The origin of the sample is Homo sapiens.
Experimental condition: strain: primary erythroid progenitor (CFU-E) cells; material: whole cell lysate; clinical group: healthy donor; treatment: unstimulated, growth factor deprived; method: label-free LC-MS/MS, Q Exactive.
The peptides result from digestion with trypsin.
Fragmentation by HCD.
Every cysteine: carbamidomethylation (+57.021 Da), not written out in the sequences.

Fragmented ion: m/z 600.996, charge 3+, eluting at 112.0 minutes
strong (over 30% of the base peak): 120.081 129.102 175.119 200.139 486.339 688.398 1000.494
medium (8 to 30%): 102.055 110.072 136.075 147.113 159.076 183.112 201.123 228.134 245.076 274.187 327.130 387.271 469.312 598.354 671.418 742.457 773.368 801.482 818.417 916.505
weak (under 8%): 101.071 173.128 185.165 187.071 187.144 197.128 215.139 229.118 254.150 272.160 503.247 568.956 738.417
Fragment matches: {"y1": 175.119, "y2": 274.187, "y3": 387.271, "y4": 486.339, "y6": 688.398, "y7": 801.482, "y8": 916.505, "b2": 228.134, "b4": 469.312, "b5": 598.354, "b9": 1000.494, "b7-H2O": 738.417, "a2": 200.139, "internal GT": 159.076, "internal LS-CO": 173.128, "internal LS-H2O": 183.112, "internal EG": 187.071, "internal LS": 201.123, "internal DL": 229.118, "internal ED": 245.076, "imm E": 102.055}
Candidates: {"NLKLEGTEDLSDVLVR": "99%"}
Modifications: none | Molecular formula: C77H133N21O28 | Monoisotopic mass: 1799.9629 Da | Bonds covered: 10 of 15 | Protein match: Condensin complex subunit 2 (NCAPH, Q15003) | Protein positions: 723-738 | Protein's organism: Homo sapiens | Observed mass: 1799.966 Da | Order taken from the database: N1-L2, K3-L4, G6-E8, S11-D12